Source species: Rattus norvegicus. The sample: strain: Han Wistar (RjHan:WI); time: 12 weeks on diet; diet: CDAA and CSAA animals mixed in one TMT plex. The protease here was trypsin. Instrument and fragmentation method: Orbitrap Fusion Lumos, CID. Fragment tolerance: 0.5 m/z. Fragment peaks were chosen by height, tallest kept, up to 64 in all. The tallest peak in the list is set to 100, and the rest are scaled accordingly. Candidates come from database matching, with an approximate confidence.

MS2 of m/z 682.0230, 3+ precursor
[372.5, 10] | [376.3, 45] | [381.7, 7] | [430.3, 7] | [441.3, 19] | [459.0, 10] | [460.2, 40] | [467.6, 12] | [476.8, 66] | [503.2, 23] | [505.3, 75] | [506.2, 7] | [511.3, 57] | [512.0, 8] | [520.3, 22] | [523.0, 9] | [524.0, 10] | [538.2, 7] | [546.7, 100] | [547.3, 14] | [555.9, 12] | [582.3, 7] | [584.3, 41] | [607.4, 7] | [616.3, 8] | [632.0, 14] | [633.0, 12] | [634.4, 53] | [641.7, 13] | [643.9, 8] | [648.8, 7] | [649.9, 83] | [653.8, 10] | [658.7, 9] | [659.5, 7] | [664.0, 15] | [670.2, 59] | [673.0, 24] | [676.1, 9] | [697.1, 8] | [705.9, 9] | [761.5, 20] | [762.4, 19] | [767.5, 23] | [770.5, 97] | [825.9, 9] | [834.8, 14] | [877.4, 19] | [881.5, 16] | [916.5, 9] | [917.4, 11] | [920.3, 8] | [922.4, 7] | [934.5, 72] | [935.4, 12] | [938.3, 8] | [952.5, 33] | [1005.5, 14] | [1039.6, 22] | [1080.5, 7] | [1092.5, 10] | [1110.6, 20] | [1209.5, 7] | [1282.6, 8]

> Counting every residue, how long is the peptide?
15 residues in total.

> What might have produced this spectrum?
[TMT6plex]-TEPPLNASAGDQEEK[TMT6plex] (confident)

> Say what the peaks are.
376.3 y1+, 505.3 y2+, 634.4 y3+, 762.4 y4+, 381.7 y4++, 877.4 y5+, 934.5 y6+, 1005.5 y7+, 503.2 y7++, 1092.5 y8+, 546.7 y8++, 582.3 y9++, 460.2 b2+, 767.5 b5+, 881.5 b6+, 952.5 b7+, 476.8 b7++, 1039.6 b8+, 520.3 b8++, 1110.6 b9+, 555.9 b9++, 584.3 b10++, 1282.6 b11+, 641.7 b11++, 705.9 b12++, 770.5 b13++, 834.8 b14++, 916.5 y6-H2O+, 917.4 y6-NH3+, 511.3 b8-H2O++, 697.1 b12-H2O++, 761.5 b13-H2O++, 825.9 b14-H2O++, 676.1 precursor-H2O+++, 506.2 y2+ M+1, 935.4 y6+ M+1

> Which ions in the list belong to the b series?
b2, b5, b6, b7, b8, b9, b10, b11, b12, b13 and b14.

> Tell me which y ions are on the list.
y1, y2, y3, y4, y5, y6, y7, y8 and y9.

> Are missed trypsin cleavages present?
No, none.